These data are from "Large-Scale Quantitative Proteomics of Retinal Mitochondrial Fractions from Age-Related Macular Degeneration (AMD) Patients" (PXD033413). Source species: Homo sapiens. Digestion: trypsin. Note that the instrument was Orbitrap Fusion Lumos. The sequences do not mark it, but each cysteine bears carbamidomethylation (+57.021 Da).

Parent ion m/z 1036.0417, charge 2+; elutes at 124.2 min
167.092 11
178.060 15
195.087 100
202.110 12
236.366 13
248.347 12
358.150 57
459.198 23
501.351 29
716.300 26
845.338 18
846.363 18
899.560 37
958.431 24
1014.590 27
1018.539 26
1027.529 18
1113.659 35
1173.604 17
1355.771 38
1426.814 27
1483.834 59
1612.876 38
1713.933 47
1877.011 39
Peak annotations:
a2	167.092
b2	195.087
b3	358.150
b4	459.198
y4	501.351
b7	716.300
b8	845.338
y8	899.560
b9	958.431
y9	1014.590
prec-NH3++	1027.529
y10	1113.659
y12	1355.771
y13	1426.814
y14	1483.834
y15	1612.876
y16	1713.933
y17	1877.011
Best match: GHYTEGAELVDAVLDVVRK (confidence 99%)
Modifications: none
Elemental formula: C91H147N25O30
Precursor mass error: -2.8 ppm
Explained intensity: 85%
Bond coverage: 11 of 18
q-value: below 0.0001
Residues the ladder does not order: G1-H2, A12-D15, V16-K19